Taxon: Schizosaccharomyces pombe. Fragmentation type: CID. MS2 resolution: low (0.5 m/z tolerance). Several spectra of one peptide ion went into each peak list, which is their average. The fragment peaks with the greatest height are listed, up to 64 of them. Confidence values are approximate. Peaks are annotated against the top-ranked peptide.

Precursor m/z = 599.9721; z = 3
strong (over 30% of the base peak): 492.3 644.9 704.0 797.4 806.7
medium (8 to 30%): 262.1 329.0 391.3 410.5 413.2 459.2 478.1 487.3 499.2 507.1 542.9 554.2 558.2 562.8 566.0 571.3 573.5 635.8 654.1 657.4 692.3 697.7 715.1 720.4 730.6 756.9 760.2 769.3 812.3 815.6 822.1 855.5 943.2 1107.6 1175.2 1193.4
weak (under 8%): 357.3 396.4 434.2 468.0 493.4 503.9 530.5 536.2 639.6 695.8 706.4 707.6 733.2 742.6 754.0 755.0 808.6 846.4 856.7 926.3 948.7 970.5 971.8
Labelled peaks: 262.1 [y2] | 391.3 [y3] | 492.3 [y4] | 692.3 [y6] | 855.5 [y7] | 706.4 [y11++] | 806.7 [y13++] | 573.5 [b5] | 554.2 [b9++] | 1193.4 [b10] | 654.1 [b11++] | 704.0 [b12++] | 769.3 [b13++] | 754.0 [y12-H2O++] | 797.4 [y13-H2O++] | 644.9 [b11-H2O++] | 812.3 [b14++ or b7-H2O] | 493.4 [y4 M+1]
Peptide candidates:
1. SVSIWQELYSITESR (prob. 0.99)
Modified residues: none | Stretches of unproven order: S1-V2, S3-I4, Q6-L8, S14-R15